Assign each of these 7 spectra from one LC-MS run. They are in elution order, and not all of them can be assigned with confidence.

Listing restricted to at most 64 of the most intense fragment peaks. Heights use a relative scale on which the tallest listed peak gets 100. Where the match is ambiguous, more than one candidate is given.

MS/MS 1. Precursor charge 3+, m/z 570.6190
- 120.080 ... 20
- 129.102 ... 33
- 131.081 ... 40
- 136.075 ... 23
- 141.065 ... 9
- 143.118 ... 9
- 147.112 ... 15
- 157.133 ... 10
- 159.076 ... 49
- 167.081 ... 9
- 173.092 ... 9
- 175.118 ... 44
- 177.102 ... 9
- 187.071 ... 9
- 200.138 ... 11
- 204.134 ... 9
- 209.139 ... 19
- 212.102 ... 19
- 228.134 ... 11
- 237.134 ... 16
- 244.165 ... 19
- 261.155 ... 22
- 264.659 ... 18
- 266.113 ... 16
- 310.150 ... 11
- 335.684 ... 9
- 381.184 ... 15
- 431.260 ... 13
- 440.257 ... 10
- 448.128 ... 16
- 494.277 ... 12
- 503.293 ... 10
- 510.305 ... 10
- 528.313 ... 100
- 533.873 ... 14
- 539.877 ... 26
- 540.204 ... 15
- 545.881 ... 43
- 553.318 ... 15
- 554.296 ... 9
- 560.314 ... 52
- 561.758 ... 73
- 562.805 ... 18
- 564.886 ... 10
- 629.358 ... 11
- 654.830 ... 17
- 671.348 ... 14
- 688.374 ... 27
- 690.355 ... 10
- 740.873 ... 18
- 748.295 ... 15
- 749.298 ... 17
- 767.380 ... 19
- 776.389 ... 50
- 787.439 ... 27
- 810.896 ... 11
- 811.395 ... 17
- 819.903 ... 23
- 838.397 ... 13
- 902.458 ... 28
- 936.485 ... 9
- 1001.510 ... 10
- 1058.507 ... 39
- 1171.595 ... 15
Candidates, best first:
* ASATAHIGET[Formyl]NTPGLGGK: 80%
* anything else: 20%
Neutral mass: 1708.835 Da
Matched peaks: 147.11 y1, 204.13 y2, 261.16 y3, 131.08 y3++, 431.26 y5, 528.31 y6, 264.66 y6++, 629.36 y7, 1058.51 y11, 1171.60 y12, 654.83 y13++, 690.36 y14++, 740.87 y15++, 776.39 y16++, 819.90 y17++, 159.08 b2, 838.40 b9, 129.10 y1-H2O, 767.38 y16-H2O++, 810.90 y17-H2O++, 811.40 y17-NH3++, 141.07 b2-H2O, 212.10 b3-H2O, 173.09 internal-AT, 187.07 internal-GE, 228.13 internal-GLG, 310.15 internal-TAH

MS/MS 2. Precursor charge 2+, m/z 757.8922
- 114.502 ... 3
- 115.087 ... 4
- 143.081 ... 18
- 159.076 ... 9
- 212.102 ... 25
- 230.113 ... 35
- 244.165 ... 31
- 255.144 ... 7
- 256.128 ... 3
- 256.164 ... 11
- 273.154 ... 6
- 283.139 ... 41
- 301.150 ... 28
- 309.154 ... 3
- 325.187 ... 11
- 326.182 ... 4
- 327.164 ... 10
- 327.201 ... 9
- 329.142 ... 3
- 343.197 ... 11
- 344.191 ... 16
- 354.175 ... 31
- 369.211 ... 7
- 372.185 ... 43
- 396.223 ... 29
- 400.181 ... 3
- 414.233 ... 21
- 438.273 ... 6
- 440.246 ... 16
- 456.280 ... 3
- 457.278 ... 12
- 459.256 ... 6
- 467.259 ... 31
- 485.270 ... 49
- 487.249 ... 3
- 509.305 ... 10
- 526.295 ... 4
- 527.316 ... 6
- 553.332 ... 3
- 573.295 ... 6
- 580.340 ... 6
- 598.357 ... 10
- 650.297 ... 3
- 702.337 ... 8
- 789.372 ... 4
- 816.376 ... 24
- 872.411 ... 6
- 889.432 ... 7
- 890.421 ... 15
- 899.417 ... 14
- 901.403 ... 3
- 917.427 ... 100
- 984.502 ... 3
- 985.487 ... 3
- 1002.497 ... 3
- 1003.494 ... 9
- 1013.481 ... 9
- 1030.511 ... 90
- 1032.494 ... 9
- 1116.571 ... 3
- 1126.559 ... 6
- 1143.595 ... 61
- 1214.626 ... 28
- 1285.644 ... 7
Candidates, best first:
* AASAALITNT[Formyl]NSQPK: 85%
* anything else: 15%
Molecular formula: C63H107N19O24
Explained intensity: 76%
Bond coverage: 11 of 14
Neutral mass: 1513.770 Da
Matched peaks: 244.17 y2, 459.26 y4, 573.30 y5, 702.34 y6, 816.38 y7, 917.43 y8, 1030.51 y9, 1143.60 y10, 1214.63 y11, 143.08 b2, 230.11 b3, 301.15 b4, 372.19 b5, 485.27 b6, 598.36 b7, 400.18 y7-NH3++, 899.42 y8-H2O, 1013.48 y9-NH3, 212.10 b3-H2O, 283.14 b4-H2O, 354.18 b5-H2O, 467.26 b6-H2O, 580.34 b7-H2O, 115.09 a2, 273.15 a4, 344.19 a5, 457.28 a6, 159.08 internal-AS, 256.16 internal-AAL, 343.20 internal-SAAL

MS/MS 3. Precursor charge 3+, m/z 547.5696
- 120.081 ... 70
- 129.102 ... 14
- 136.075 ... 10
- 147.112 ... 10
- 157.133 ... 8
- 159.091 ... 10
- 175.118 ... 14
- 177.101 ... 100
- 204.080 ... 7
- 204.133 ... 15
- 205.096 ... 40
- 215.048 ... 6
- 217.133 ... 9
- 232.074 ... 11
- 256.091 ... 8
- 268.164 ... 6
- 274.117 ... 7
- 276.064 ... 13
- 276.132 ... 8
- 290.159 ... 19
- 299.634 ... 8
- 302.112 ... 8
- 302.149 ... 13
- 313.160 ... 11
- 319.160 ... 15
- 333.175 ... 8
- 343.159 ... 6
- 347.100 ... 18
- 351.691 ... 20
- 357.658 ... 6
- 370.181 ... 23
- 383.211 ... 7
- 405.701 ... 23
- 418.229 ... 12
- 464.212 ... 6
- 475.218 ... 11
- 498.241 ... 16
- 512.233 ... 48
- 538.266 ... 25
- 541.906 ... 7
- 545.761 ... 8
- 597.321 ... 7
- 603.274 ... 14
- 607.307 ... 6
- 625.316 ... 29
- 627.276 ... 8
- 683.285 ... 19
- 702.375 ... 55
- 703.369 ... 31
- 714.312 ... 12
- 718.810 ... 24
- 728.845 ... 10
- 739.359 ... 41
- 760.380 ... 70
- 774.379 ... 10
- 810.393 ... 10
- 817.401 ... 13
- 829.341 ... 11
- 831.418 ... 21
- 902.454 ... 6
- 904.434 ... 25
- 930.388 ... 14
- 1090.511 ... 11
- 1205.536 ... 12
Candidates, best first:
* GFAC[Carbamidomethyl]DWSDPSK[Carbamidomethyl]GEK: 60%
* GFAC[Carbamidomethyl]DWSDPSKGE[Carbamidomethyl]K: 5%
* anything else: 35%
Neutral mass: 1639.687 Da
Matched peaks (top candidate): 147.11 y1, 333.18 y3, 702.38 y6, 351.69 y6++, 817.40 y7, 904.43 y8, 1090.51 y9, 545.76 y9++, 1205.54 y10, 603.27 y10++, 718.81 y12++, 205.10 b2, 276.13 b3, 129.10 y1-H2O, 177.10 a2, 347.10 internal-AC[Carbamidomethyl]D, 120.08 imm F, 159.09 imm W

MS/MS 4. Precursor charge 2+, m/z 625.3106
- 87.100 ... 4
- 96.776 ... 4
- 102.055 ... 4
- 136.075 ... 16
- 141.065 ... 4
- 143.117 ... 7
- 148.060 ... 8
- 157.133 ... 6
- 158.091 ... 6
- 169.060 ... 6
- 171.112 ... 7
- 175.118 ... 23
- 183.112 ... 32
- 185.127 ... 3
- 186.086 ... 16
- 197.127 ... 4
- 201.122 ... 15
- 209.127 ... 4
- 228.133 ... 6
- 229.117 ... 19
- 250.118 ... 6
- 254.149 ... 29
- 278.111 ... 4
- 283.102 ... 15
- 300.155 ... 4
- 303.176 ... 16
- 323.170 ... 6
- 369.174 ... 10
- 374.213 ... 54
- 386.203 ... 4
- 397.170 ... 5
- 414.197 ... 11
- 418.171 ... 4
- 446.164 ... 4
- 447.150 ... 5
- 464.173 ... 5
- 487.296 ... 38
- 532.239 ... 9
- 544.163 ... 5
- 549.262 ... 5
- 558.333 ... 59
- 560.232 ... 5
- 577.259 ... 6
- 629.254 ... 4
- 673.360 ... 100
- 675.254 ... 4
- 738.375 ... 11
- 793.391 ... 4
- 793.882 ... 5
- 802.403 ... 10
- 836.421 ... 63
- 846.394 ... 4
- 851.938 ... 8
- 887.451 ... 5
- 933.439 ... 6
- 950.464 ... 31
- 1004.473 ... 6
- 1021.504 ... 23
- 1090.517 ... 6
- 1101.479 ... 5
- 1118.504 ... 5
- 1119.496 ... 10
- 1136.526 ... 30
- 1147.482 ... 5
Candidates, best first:
* LS[Formyl]ANYDAIAQR: 90%
Molecular formula: C53H84N16O19
Explained intensity: 71%
Bond coverage: 10 of 10
Neutral mass: 1248.607 Da
Matched peaks: 175.12 y1, 303.18 y2, 374.21 y3, 487.30 y4, 558.33 y5, 673.36 y6, 836.42 y7, 950.46 y8, 1021.50 y9, 1136.53 y10, 229.12 b2, 300.16 b3, 414.20 b4, 577.26 b5, 158.09 y1-NH3, 933.44 y8-NH3, 1004.47 y9-NH3, 1119.50 y10-NH3, 397.17 b4-NH3, 560.23 b5-NH3, 675.25 b6-NH3, 201.12 a2, 386.20 a4, 549.26 a5, 157.13 internal-AI-CO, 185.13 internal-AI, 186.09 internal-AN, 250.12 internal-NY-CO, 278.11 internal-NY, 464.17 internal-S[Formyl]ANY, 136.08 imm Y

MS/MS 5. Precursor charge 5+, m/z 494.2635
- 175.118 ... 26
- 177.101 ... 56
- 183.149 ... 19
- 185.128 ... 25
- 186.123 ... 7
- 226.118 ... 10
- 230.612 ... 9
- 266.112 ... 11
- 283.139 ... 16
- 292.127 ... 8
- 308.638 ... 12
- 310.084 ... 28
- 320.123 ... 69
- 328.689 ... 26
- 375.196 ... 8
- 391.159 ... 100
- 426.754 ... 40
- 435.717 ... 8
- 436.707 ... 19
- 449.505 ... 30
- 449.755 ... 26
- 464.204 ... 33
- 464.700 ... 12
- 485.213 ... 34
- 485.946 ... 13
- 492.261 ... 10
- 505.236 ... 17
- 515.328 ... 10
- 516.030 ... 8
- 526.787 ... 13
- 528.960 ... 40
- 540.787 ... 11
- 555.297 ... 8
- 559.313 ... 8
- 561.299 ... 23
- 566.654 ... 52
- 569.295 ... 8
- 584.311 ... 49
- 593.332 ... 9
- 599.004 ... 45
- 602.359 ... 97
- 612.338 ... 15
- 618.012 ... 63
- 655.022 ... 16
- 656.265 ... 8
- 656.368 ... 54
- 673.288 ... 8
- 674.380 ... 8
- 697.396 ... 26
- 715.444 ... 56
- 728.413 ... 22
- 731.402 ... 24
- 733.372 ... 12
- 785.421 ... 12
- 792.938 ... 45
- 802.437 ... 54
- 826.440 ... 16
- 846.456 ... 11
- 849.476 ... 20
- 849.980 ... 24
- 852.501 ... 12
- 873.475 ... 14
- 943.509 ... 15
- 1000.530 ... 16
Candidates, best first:
* [Carbamidomethyl]-FDAPQGPIEVRPNHHISQIVR: 60%
* FD[Carbamidomethyl]APQGPIEVRPNHHISQIVR: 15%
* anything else: 25%
Neutral mass: 2466.281 Da
Matched peaks (top candidate): 175.12 y1, 515.33 y4, 602.36 y5, 715.44 y6, 852.50 y7, 426.75 y7++, 728.41 y12++, 485.95 y12+++, 792.94 y13++, 528.96 y13+++, 849.48 y14++, 566.65 y14+++, 599.00 y15+++, 618.01 y16+++, 320.12 b2, 391.16 b3, 673.29 b6, 656.27 b6-NH3, 177.10 a1, 292.13 a2, 226.12 internal-PQ, 283.14 internal-PQG, 849.98 y14++ 13C

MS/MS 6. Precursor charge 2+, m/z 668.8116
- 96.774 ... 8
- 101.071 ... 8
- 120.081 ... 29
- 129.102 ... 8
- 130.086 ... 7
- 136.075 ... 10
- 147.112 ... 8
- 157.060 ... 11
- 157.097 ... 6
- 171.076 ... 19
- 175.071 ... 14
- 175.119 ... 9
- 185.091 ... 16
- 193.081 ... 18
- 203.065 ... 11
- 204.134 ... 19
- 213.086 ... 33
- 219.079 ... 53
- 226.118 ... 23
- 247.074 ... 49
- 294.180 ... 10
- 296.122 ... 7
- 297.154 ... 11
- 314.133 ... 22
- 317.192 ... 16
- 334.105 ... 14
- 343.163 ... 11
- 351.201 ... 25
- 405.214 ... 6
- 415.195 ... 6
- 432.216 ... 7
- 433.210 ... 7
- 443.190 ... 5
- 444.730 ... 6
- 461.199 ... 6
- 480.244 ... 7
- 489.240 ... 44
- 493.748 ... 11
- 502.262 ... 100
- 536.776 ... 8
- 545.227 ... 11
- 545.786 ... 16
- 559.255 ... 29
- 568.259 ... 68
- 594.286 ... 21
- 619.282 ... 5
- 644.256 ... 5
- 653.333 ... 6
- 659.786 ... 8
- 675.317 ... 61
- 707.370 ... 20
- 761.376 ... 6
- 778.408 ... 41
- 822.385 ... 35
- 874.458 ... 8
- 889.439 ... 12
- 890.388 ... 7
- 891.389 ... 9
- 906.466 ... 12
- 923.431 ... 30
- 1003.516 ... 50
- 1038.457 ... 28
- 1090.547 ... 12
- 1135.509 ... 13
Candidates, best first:
* DMSPQALNE[Carbamidomethyl]FK: 70%
* anything else: 30%
Neutral mass: 1335.609 Da
Matched peaks: 147.11 y1, 294.18 y2, 480.24 y3, 594.29 y4, 707.37 y5, 778.41 y6, 906.47 y7, 1003.52 y8, 502.26 y8++, 1090.55 y9, 247.07 b2, 334.11 b3, 129.10 y1-H2O, 130.09 y1-NH3, 761.38 y6-NH3, 889.44 y7-NH3, 444.73 y7-H2O++, 493.75 y8-NH3++, 536.78 y9-H2O++, 219.08 a2, 157.10 internal-SP-CO, 185.09 internal-SP, 226.12 internal-PQ, 297.15 internal-PQA, 101.07 imm Q, 120.08 imm F

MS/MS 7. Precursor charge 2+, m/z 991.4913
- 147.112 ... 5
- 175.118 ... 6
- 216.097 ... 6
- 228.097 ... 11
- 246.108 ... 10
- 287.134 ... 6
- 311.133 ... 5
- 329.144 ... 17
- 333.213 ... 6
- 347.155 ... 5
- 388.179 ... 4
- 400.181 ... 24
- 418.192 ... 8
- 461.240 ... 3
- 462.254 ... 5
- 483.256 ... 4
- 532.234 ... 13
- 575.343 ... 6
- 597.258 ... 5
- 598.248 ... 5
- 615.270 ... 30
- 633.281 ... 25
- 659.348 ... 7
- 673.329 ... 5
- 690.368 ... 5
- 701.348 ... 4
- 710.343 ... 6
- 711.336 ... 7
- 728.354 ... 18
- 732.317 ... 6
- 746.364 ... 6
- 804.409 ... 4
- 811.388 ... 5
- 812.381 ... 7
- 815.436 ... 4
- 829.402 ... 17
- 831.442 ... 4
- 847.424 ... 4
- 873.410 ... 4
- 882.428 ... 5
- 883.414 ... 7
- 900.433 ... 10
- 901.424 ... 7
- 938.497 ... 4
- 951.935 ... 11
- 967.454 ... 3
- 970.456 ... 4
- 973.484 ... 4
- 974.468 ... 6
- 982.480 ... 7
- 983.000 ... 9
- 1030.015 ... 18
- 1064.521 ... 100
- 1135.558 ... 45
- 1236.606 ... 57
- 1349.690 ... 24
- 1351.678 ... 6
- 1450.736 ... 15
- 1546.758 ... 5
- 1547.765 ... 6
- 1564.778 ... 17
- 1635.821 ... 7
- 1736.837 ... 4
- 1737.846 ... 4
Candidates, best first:
* [Carbamidomethyl]-STTANTLTAPYNDLESVK: 70%
* anything else: 30%
Neutral mass: 1980.968 Da
Matched peaks: 147.11 y1, 333.21 y3, 462.25 y4, 575.34 y5, 690.37 y6, 804.41 y7, 1064.52 y9, 1135.56 y10, 1236.61 y11, 1349.69 y12, 1450.74 y13, 1564.78 y14, 1635.82 y15, 246.11 b2, 347.16 b3, 418.19 b4, 532.23 b5, 633.28 b6, 746.36 b7, 1546.76 y14-H2O, 1547.77 y14-NH3, 228.10 b2-H2O, 329.14 b3-H2O, 400.18 b4-H2O, 615.27 b6-H2O, 728.35 b7-H2O, 829.40 b8-H2O, 900.43 b9-H2O, 901.42 b9-NH3, 982.48 precursor-H2O++, 216.10 internal-NT, 287.13 internal-TAN, 388.18 internal-TTAN, 732.32 internal-PYNDLE

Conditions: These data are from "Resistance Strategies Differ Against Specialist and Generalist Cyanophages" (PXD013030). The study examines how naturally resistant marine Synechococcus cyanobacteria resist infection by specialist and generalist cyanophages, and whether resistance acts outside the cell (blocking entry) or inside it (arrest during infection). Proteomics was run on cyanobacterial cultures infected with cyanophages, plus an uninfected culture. Conditions of this sample: organism: Synechococcus; treatment: cyanophage infection. The digest was prepared with trypsin. Fragmentation: HCD; instrument: Q Exactive.